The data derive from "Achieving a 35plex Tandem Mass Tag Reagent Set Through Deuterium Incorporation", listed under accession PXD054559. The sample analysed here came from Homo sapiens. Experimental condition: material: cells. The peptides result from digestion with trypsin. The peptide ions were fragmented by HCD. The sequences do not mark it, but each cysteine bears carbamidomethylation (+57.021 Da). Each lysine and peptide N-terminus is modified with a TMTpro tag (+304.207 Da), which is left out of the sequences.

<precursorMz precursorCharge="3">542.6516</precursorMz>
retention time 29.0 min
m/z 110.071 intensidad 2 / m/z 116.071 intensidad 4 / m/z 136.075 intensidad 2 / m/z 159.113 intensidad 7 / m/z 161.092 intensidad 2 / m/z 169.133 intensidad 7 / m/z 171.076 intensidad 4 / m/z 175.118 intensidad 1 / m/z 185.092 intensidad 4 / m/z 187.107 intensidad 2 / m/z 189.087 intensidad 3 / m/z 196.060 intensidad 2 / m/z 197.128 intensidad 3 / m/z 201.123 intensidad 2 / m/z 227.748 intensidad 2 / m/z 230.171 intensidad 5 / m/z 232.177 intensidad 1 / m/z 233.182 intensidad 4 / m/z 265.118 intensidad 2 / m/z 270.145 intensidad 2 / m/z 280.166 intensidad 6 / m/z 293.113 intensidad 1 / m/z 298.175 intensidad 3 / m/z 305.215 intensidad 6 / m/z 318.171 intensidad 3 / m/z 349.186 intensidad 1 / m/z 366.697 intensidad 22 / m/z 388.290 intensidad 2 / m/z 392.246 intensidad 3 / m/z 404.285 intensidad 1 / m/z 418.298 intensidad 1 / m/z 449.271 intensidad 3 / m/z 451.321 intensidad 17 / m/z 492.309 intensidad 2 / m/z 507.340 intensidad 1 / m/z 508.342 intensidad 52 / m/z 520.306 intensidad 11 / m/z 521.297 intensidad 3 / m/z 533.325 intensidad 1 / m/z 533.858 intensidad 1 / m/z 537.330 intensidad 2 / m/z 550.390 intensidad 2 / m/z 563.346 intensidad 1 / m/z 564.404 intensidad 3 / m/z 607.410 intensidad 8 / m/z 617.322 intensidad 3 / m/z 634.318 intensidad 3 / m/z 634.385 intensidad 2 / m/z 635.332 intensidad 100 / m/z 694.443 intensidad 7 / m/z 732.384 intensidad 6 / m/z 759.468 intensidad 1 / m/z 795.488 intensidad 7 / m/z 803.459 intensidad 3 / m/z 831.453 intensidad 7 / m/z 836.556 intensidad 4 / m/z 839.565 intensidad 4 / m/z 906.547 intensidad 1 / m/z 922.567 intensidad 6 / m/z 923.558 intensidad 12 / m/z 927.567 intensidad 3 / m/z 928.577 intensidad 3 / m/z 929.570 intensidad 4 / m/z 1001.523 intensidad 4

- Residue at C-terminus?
  Lysine (K)

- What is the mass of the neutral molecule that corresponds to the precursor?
  Evaluating 3 × (m/z − 1.00728) gives 1624.933 Da.

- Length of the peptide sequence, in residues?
  11 residues long.

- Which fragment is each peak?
  y(1) +K = 451.321, y(2) +G = 508.342, y(3) +V = 607.410, y(4) +S = 694.443, y(5) +T = 795.488, b(1) +S = 392.246, b(2) +G = 449.271, b(3) +A = 520.306, b(4) +D = 635.332, b(5) +P = 732.384, b(6) +V = 831.453, b(4)-H2O = 617.322, b(8)-H2O = 1001.523, a(3) = 492.309, a(6) = 803.459, internal-SV-CO = 159.113, internal-TS-CO = 161.092, internal-PV-CO = 169.133, internal-TS-H2O = 171.076, internal-SV = 187.107, internal-TS = 189.087, internal-PV = 197.128, internal-VT = 201.123, internal-PVT-H2O = 280.166, internal-PVT = 298.175, cleaved tag = 305.215

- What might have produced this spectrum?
  SGADPVTSVGK
Posterior probability: 99%

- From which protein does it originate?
  Transcription factor IIIB 90 kDa subunit (BRF1, Q92994), residues 580 to 590.

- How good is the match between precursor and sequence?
  The calculated value is m/z 542.6500, and the resulting error is +3.0 ppm.

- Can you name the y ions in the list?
  y1, y2, y3, y4 and y5.